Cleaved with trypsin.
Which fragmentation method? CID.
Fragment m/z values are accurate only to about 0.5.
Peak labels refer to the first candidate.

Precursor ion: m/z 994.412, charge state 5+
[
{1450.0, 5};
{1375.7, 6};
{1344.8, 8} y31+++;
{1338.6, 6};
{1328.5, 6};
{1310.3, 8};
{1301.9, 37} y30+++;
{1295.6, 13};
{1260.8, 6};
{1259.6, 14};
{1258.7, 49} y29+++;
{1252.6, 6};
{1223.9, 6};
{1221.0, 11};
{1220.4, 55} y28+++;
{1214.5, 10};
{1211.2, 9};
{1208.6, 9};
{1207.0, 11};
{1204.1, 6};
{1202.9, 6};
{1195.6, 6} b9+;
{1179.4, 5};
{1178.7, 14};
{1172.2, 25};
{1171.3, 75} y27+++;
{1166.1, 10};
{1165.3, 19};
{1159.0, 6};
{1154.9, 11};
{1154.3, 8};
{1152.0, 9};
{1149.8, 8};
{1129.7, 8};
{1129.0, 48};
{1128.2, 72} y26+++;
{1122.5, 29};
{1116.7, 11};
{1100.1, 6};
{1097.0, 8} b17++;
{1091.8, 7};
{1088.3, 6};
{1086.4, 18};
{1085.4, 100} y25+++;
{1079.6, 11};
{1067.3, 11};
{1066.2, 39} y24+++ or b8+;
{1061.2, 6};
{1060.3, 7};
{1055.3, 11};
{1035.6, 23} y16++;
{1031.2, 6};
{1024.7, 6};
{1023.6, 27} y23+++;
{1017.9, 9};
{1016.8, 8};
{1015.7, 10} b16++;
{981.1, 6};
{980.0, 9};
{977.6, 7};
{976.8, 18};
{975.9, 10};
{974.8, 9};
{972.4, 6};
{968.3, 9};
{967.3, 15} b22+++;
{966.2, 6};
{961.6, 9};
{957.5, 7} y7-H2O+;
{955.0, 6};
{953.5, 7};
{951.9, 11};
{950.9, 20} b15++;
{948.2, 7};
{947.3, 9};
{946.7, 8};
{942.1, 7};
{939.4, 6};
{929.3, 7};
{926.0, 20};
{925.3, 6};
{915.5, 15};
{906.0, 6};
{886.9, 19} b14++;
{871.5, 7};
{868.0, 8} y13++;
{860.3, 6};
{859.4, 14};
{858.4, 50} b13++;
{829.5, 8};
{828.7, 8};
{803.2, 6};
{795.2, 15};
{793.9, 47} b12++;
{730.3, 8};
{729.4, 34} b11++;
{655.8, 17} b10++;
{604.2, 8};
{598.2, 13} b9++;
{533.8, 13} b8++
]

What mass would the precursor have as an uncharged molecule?
4967.024 Da, i.e. (m/z − 1.00728) × 5.

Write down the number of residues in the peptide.
38 residues in total.

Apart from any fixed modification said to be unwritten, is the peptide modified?
Nope.

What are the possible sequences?
KQVHEEWEEDFEEGQEYYEREEGYDEGEEEWEEIYHER
Confidence: 99%